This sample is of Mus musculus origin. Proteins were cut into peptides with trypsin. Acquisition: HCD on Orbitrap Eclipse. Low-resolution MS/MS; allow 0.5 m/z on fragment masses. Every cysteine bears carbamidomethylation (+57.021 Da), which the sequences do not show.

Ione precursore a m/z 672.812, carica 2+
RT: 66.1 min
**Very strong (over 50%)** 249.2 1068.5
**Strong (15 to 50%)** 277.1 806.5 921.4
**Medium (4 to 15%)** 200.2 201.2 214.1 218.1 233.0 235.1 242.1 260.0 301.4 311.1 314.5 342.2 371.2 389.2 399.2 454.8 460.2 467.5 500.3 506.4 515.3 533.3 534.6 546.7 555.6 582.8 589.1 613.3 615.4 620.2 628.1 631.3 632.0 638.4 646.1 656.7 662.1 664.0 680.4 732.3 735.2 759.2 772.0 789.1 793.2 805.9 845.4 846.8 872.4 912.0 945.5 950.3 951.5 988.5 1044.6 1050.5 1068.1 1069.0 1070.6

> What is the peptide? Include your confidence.
1. YIFDADCALEK, 99%

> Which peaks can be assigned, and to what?
- a2, 249.2
- b2, 277.1
- y3-H2O, 371.2
- y3, 389.2
- y4, 460.2
- y5, 620.2
- precursor-H2O²⁺, 664.0
- y6, 735.2
- y7, 806.5
- y8, 921.4
- y9-H2O, 1050.5
- y9, 1068.5